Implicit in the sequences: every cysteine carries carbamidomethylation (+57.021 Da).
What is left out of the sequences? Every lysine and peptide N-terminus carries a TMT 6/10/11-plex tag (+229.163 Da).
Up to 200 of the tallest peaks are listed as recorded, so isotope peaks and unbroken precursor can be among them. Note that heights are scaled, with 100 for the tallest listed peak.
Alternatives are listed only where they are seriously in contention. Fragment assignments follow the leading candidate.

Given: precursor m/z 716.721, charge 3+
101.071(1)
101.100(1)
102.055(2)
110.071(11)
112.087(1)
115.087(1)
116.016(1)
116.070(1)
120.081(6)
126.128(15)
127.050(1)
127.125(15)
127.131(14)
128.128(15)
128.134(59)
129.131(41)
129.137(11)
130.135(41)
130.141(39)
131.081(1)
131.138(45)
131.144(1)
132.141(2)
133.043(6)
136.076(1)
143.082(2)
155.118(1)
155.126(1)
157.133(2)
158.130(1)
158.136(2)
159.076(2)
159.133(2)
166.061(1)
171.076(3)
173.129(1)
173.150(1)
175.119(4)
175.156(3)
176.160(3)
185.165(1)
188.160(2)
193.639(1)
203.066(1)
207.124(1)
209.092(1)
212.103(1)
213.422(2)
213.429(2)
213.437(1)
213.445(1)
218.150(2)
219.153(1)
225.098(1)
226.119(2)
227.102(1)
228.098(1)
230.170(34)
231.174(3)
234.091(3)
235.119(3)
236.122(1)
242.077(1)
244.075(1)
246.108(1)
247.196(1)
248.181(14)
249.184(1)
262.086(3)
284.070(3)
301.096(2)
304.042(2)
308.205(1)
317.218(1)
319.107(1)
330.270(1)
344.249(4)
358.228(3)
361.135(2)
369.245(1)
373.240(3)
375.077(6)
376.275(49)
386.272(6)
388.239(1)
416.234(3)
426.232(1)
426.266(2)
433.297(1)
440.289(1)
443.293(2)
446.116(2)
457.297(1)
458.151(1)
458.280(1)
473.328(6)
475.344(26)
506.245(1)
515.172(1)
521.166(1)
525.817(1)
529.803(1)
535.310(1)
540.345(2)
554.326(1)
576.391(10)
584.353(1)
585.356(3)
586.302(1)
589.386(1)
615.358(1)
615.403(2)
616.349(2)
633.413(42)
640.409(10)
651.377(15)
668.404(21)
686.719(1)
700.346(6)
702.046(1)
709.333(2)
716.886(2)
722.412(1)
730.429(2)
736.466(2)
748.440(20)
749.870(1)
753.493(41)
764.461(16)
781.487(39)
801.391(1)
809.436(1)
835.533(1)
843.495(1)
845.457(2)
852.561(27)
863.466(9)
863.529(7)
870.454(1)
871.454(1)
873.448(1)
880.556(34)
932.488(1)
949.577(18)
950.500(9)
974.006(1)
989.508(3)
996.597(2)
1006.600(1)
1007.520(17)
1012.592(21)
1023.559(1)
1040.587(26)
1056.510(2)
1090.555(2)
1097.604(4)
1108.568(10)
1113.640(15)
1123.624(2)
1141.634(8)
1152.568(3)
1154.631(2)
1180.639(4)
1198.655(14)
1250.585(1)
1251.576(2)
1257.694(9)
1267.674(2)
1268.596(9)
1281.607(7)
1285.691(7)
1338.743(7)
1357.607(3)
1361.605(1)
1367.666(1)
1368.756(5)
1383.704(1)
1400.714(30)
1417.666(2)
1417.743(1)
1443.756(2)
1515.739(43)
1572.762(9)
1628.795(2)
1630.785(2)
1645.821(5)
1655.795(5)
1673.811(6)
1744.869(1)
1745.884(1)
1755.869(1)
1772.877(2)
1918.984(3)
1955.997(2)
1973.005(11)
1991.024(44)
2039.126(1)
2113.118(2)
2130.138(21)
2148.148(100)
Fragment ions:
376.275 → y1
475.344 → y2
576.391 → y3
633.413 → y4
748.440 → y5
863.466 → y6
950.500 → y7
1007.520 → y8
1108.568 → y9
1268.596 → y10
1367.666 → y11
386.272 → b1
193.639 → b1^2
443.293 → b2
540.345 → b3
668.404 → b4
781.487 → b5
880.556 → b6
1040.587 → b7
1141.634 → b8
1198.655 → b9
1285.691 → b10
1400.714 → b11
1515.739 → b12
1572.762 → b13
1673.811 → b14
1772.877 → b15
615.403 → y4-18
308.205 → y4-18^2
730.429 → y5-18
845.457 → y6-18
932.488 → y7-18
989.508 → y8-18
1090.555 → y9-18
1250.585 → y10-18
1251.576 → y10-17
1744.869 → y15-18
426.266 → b2-17
651.377 → b4-17
764.461 → b5-17
863.529 → b6-17
1023.559 → b7-17
1123.624 → b8-18
1180.639 → b9-18
1267.674 → b10-18
1655.795 → b14-18
640.409 → a4
753.493 → a5
852.561 → a6
1012.592 → a7
1113.640 → a8
1257.694 → a10
1645.821 → a14
2148.148 → prec
131.081 → int(TG-28)
159.076 → int(TG)
203.066 → int(SD)
226.119 → int(PQ)
228.098 → int(TGS-18)
234.091 → int(CT-28)
244.075 → int(CT-18)
246.108 → int(TGS)
262.086 → int(CT)
301.096 → int(CTG-18)
319.107 → int(CTG)
361.135 → int(TGSD)
101.071 → imm(Q)
112.087 → imm(R-17)
133.043 → imm(C(cam))
230.170 → intact tag
126.128 → tag reporter
127.125 → tag reporter
127.131 → tag reporter
128.128 → tag reporter
128.134 → tag reporter
129.131 → tag reporter
129.137 → tag reporter
130.135 → tag reporter
130.141 → tag reporter
131.138 → tag reporter
131.144 → tag reporter
132.141 → tag reporter+i
231.174 → intact tag+i
1745.884 → y15-18+i
Best candidate: RGPQLVCTGSDDGTVK (near certain)
Mods: only the fixed ones; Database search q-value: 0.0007; Species: Homo sapiens; Observed mass: 2147.141 Da; Stretches of unproven order: none

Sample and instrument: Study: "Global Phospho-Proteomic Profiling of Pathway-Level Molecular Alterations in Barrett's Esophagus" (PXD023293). Taxonomy: Homo sapiens. Experimental condition: material: esophageal biopsy; multiplexed: Barrett's esophagus, paired adjacent normal and non-Barrett's control biopsies. Cleavage enzyme: trypsin. The instrument in this experiment was Q Exactive HF-X. Charge deconvolution was applied to those fragments whose charge was readable.